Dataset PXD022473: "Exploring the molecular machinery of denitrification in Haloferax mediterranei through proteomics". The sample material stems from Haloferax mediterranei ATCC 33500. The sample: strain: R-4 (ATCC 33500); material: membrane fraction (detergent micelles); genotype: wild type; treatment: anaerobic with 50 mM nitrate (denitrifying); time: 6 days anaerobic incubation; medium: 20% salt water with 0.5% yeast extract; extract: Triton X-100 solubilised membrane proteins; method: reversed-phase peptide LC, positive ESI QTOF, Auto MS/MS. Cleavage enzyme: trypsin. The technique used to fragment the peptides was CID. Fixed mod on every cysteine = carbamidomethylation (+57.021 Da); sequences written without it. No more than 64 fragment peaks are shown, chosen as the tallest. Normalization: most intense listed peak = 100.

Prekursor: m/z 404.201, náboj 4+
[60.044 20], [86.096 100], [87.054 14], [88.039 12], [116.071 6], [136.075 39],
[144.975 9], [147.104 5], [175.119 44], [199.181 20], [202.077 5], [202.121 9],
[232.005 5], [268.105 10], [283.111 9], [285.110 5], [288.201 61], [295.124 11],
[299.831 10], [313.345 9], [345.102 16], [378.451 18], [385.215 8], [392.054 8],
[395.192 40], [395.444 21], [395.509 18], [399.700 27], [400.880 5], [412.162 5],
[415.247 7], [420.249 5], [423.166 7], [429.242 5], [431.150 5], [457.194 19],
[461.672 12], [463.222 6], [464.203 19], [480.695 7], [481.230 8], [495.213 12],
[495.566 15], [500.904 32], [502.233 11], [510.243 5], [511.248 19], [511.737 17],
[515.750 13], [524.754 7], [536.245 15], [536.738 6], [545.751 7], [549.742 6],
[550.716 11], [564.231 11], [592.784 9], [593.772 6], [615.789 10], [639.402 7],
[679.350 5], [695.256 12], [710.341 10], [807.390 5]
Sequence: LLSNLLDPGSYDLR + a calcium ion in place of two protons (+37.947 Da) (site open)
Assignment confidence: 90%
Protein match: LysR family transcriptional regulator (HFX_0214, I3R145) | Location: 124-137 | Species: Haloferax mediterranei
Identified fragments:
y1: 175.119
y2: 288.201
y3^2+: 202.121
y6: 710.341
y8^2+: 480.695
y10^2+: 593.772
b7: 807.390
y3-H2O: 385.215
y7-H2O^2+: 395.192
a2: 199.181
prec-H2O^4+: 399.700
immonium S: 60.044
immonium L/I: 86.096
immonium N: 87.054
immonium D: 88.039
immonium Y: 136.075